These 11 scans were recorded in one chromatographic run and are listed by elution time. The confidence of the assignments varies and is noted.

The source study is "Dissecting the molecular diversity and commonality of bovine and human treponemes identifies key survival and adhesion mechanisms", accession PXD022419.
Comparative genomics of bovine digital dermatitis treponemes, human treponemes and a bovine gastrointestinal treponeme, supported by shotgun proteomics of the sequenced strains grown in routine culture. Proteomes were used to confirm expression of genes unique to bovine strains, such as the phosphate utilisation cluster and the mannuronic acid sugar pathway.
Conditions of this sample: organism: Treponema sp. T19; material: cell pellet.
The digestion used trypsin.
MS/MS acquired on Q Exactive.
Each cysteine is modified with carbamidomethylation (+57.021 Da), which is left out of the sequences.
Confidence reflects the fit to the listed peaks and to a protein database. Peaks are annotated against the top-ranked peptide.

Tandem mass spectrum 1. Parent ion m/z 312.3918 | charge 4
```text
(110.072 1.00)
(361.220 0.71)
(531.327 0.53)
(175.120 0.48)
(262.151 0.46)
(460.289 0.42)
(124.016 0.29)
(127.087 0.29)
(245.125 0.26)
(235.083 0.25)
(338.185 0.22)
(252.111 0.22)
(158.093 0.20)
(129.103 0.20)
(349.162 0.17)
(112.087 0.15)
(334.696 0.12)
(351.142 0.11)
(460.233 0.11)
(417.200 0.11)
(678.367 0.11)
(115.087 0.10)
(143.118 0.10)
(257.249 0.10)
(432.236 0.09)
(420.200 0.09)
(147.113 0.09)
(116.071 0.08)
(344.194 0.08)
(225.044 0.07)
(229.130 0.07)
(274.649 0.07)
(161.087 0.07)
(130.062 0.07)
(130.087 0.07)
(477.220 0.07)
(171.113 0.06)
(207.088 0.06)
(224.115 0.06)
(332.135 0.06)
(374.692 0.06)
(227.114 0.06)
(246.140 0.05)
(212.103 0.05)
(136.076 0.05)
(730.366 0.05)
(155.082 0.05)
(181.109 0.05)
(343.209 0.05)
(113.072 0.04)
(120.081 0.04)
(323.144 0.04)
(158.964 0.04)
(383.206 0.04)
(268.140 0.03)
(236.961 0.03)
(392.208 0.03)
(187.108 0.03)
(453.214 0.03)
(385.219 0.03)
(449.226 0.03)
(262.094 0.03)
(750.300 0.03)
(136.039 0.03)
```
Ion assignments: no assignments
Best hit: none found

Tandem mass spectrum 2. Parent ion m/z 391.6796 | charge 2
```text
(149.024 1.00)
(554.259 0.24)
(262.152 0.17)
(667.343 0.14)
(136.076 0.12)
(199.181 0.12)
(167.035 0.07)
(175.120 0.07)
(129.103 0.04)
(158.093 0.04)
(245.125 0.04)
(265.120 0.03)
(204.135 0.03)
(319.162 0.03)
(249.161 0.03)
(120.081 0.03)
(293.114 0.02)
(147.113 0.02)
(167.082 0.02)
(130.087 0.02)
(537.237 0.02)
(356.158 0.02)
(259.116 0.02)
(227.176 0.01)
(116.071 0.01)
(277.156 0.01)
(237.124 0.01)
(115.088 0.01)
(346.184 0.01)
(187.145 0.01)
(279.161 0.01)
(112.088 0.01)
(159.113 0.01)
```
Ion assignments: 120.081 F immonium, 129.103 y_1-H2O, 130.087 y_1-NH3, 147.113 y_1, 204.135 y_2, 319.162 y_3
Best hit: QMGFDGK [low, 55%]

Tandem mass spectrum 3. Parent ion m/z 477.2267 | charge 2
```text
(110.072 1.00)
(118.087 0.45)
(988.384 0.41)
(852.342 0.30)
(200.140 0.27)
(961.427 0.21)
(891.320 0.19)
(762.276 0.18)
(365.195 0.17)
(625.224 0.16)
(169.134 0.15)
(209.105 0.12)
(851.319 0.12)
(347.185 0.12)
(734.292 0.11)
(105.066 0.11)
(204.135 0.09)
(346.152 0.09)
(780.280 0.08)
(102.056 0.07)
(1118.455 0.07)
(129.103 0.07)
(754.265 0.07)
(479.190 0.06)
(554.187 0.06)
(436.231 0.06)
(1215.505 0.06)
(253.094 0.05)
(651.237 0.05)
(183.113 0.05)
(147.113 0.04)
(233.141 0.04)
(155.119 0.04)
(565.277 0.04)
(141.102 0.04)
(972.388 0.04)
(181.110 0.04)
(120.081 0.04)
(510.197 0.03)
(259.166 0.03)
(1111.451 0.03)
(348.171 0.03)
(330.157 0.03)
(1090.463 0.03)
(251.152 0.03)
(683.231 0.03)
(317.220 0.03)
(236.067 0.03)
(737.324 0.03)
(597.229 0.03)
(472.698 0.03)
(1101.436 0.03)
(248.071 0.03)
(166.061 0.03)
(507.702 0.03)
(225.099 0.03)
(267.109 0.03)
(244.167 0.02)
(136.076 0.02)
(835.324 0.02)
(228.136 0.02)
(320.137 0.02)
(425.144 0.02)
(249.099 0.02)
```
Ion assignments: 102.056 E immonium, 129.103 y_1-H2O, 147.113 y_1, 204.135 y_2, 248.071 b_2, 317.220 y_3
Best hit: SCEM(+15.99)LLGK [very low, 35%]

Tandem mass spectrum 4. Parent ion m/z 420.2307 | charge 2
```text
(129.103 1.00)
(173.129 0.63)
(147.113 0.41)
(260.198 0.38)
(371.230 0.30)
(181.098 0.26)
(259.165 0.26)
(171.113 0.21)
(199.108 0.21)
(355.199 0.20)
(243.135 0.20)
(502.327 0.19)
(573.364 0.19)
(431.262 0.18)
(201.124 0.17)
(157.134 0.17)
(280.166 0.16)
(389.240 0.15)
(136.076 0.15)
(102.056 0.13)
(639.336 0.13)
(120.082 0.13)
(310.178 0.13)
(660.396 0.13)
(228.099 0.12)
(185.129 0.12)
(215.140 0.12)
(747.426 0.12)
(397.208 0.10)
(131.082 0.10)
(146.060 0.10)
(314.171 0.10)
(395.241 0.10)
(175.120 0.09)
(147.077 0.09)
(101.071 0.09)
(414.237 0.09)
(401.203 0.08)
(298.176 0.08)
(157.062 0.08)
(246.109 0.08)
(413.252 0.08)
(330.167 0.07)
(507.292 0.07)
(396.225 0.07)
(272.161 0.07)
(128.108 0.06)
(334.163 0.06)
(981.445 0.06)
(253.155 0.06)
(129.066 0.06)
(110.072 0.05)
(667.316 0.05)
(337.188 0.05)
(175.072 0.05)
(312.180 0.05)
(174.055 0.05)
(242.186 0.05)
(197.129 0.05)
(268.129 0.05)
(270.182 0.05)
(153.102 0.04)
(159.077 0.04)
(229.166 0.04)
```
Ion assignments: no assignments
Best hit: no confident match

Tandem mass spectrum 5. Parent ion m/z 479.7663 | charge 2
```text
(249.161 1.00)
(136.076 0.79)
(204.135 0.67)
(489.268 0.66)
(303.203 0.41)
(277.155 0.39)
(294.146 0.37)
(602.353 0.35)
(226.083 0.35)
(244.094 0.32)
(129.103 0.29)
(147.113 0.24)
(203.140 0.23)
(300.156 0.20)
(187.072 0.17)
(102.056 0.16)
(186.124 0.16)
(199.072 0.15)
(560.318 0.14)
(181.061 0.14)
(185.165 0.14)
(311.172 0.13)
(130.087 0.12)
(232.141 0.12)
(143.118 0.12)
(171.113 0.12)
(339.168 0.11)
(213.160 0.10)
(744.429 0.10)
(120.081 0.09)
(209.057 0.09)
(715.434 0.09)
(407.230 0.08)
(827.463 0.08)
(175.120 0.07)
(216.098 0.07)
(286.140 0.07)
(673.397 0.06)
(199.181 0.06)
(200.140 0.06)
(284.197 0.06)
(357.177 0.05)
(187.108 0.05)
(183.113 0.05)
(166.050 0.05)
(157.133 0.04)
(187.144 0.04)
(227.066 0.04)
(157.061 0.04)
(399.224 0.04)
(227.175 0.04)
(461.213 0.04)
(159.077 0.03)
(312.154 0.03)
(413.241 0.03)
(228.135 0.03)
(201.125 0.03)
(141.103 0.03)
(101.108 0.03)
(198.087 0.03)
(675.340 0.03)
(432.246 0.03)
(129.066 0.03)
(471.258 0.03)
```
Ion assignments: 101.108 K immonium, 129.103 y_1-H2O, 130.087 y_1-NH3, 147.113 y_1, 216.098 a_2, 226.083 b_2-H2O, 227.066 b_2-NH3, 244.094 b_2, 339.168 b_3-H2O, 357.177 b_3, 471.258 y_4-H2O, 489.268 y_4, 602.353 y_5, 715.434 y_6
Best hit: QDLLDNIK [medium, 70%]

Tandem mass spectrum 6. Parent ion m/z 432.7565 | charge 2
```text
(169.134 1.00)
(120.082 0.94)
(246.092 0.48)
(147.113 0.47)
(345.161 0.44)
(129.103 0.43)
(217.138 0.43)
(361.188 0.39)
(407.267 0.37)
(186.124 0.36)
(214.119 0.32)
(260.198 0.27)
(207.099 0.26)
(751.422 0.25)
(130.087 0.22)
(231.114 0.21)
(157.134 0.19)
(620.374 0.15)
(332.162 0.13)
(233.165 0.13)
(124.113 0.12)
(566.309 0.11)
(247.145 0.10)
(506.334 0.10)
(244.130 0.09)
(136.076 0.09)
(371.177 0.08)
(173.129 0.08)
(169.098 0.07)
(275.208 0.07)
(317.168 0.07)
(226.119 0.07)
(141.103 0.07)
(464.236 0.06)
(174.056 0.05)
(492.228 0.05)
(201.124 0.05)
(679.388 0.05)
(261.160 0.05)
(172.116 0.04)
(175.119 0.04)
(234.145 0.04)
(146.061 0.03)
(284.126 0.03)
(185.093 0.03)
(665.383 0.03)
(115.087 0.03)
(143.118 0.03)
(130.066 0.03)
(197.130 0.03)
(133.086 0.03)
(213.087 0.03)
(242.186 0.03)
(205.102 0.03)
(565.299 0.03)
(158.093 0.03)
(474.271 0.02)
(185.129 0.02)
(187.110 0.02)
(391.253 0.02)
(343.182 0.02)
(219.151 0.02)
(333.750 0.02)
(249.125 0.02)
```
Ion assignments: no assignments
Best hit: not identified

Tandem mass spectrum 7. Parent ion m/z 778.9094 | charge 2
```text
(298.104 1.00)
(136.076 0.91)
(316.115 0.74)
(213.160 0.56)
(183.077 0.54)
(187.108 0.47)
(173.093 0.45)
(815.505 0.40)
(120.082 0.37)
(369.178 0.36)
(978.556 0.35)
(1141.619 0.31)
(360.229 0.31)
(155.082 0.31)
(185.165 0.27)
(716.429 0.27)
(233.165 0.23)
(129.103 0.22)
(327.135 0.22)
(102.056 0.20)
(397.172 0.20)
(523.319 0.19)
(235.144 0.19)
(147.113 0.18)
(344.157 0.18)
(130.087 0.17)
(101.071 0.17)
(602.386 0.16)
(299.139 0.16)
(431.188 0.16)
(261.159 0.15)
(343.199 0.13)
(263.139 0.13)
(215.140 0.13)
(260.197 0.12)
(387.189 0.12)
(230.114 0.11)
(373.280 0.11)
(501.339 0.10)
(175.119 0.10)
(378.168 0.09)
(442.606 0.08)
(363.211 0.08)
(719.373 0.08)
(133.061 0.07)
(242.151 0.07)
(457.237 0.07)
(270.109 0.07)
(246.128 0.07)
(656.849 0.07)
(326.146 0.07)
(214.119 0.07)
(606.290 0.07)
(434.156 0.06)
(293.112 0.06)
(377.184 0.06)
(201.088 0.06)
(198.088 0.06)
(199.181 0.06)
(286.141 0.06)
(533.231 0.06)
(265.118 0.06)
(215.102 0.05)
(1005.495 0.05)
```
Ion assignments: no assignments
Best hit: unassigned
Some peaks fit a peptide that may have been co-isolated: EADVYYVNTQLLK (2+, m/z 778.41): 147.113 y_1, 201.088 b_2, 260.197 y_2, 316.115 b_3, 373.280 y_3, 501.339 y_4, 602.386 y_5, 716.429 y_6, 978.556 y_8, 1141.619 y_9

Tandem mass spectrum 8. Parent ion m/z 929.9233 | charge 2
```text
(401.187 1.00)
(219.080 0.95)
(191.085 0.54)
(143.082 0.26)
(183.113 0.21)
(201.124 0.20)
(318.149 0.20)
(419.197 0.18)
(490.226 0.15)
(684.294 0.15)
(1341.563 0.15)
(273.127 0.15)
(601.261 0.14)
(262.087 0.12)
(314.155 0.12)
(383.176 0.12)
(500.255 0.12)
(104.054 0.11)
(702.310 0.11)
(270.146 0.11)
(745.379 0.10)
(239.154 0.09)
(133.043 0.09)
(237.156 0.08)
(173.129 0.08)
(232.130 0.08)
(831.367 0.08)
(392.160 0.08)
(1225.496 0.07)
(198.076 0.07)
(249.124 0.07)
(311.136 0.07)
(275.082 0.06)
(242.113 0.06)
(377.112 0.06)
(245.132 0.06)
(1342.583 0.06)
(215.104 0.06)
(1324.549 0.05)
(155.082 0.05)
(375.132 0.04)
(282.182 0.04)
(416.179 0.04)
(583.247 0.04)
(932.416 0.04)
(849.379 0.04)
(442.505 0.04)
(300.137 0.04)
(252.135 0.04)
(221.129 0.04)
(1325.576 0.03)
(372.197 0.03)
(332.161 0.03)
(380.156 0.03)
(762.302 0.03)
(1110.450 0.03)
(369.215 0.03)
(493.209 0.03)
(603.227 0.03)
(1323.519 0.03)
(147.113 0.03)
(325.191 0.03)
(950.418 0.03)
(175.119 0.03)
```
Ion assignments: no assignments
Best hit: not identified

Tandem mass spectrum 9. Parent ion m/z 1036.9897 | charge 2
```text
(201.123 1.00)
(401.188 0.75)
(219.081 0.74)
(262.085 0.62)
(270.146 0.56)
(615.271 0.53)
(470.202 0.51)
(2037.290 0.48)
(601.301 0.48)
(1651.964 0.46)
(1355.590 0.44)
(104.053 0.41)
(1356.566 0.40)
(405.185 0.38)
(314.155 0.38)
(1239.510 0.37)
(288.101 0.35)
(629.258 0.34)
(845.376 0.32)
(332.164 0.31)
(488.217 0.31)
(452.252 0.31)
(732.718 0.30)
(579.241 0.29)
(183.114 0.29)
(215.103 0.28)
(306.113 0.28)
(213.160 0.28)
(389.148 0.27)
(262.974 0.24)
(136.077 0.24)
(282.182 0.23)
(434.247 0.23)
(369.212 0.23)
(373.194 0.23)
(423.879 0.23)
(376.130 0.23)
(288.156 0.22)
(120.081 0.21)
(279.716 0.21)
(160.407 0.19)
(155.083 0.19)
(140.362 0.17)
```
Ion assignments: no assignments
Best hit: unknown

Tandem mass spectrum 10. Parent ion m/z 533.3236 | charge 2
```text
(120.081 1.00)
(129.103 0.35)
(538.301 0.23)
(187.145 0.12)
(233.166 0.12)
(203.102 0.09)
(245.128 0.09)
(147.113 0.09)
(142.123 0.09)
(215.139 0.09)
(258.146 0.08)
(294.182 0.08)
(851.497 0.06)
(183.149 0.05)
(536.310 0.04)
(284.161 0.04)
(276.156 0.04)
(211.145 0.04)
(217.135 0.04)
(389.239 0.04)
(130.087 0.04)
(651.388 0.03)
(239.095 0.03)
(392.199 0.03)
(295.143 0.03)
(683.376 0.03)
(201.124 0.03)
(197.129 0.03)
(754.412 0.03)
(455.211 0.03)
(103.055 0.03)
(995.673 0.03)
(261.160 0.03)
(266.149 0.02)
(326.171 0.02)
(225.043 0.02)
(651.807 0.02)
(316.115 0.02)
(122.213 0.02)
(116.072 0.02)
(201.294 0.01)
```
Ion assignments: 120.081 F immonium, 129.103 y_1-H2O, 130.087 y_1-NH3, 147.113 y_1, 183.149 int(LP-CO), 187.145 a_2, 197.129 b_2-H2O, 201.124 int(SL), 211.145 int(LP), 215.139 b_2, 217.135 int(PF-CO), 245.128 int(PF), 284.161 b_3-H2O, 294.182 y_2, 295.143 int(FF), 392.199 int(PFF), 538.301 y_4, 651.388 y_5, 851.497 y_7
Best hit: LTSLLPFFK [fairly high, 85%]

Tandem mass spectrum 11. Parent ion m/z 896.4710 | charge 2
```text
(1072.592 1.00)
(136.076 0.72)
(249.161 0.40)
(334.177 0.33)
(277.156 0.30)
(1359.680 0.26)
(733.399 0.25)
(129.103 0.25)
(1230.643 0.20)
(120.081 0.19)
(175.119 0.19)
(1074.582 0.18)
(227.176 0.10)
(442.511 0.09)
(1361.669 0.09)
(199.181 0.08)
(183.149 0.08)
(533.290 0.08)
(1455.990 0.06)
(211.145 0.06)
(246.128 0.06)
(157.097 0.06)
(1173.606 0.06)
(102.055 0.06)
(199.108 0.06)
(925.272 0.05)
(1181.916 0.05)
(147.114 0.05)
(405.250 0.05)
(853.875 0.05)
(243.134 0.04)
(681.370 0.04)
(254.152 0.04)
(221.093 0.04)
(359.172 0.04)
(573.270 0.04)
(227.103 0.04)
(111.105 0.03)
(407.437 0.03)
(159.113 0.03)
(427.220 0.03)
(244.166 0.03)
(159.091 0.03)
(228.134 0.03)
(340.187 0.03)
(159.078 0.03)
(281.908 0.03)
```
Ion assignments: 102.055 E immonium, 129.103 int(GV-CO), 136.076 Y immonium, 157.097 int(GV), 159.078 int(GT), 175.119 y_1, 183.149 int(PL-CO), 199.108 int(TP), 211.145 int(PL), 221.093 int(YG), 228.134 int(NL), 243.134 int(LE), 249.161 a_2, 277.156 b_2, 334.177 b_3, 340.187 int(PLE), 427.220 int(PLES), 533.290 y_4, 733.399 y_6, 1072.592 y_9, 1230.643 y_11, 1359.680 y_12
Best hit: LYGVEGTPLESLMNLR [fairly high, 90%]